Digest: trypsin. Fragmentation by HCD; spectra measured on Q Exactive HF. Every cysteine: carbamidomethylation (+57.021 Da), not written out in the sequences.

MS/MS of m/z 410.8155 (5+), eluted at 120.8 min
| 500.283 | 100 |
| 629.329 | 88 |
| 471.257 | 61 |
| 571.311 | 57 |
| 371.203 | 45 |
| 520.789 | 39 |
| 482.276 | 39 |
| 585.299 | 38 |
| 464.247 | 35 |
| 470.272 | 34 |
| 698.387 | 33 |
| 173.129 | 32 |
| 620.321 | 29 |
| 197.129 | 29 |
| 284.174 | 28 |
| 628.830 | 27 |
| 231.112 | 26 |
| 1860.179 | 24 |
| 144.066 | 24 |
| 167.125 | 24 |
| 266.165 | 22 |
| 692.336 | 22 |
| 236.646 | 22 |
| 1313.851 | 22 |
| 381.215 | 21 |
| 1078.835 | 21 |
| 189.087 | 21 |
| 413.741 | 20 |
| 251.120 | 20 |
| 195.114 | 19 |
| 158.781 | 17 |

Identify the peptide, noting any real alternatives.
EIKFEFDTVDKLDVSHK (almost certain, 99%)

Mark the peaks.
500.283 b4-H2O+; 629.329 b5-H2O+; 471.257 y8++; 571.311 y10++; 371.203 y3+; 520.789 y9++; 585.299 y5+; 470.272 y4+; 698.387 y6+; 620.321 y11-NH3++; 284.174 y2+; 628.830 y11++; 381.215 y10+++; 413.741 y7++

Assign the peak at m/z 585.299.
m/z 585.299 corresponds to y5+, i.e. the last 5 residues (DVSHK), charge 1+.

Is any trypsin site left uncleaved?
missed=2; after K3 and K11.

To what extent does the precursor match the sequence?
The expected m/z is 410.8157, making the error -0.4 ppm.